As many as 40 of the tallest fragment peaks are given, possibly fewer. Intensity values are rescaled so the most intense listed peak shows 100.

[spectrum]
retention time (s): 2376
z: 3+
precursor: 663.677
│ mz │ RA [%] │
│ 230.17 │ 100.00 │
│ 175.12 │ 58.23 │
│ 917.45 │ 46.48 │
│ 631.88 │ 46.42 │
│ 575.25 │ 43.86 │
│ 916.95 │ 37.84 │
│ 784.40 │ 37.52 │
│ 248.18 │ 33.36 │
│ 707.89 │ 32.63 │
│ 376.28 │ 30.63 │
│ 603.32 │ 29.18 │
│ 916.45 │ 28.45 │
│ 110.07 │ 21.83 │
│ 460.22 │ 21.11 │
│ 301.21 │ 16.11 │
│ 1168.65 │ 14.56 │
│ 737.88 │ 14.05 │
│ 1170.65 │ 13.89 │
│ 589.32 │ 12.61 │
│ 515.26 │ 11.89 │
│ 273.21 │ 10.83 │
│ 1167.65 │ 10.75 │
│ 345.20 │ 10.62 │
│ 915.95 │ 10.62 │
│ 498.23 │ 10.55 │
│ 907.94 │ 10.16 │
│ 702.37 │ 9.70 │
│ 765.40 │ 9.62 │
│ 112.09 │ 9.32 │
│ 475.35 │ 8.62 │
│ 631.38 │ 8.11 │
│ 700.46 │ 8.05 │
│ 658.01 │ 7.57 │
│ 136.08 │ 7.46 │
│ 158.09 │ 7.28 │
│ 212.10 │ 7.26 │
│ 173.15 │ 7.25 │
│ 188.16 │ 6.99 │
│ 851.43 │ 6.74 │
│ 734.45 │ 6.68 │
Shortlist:
1. [TMT6plex]-DDDWSK[TMT6plex]PTAPNER (99%)
Modified residues: a TMT 6/10/11-plex tag on the N-terminus and a TMT 6/10/11-plex tag on K6
Molecular formula: C80[13C]8H135N21[15N]2O29
Calculated monoisotopic mass: 1988.0005 Da
Explained intensity: 51%
Organism: Oreochromis niloticus
Neutral mass: 1988.009 Da
Explained peaks: 112.09 imm(R-NH3) | 158.09 y1-NH3 | 175.12 y1 | 230.17 whole tag | 345.20 b1 | 460.22 b2 | 498.23 y4-NH3 | 515.26 y4 | 575.25 b3 | 603.32 b6^2 | 631.38 int(WSK[TMT6plex]) | 658.01 p-NH3^3 | 702.37 b8^2 | 707.89 y10^2 | 737.88 b9^2 | 765.40 y11^2 | 784.40 y7

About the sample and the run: The origin of the sample is Oreochromis niloticus niloticus. Sample details: fraction: 5. Digested with trypsin. Fragmentation: HCD; instrument: Q Exactive.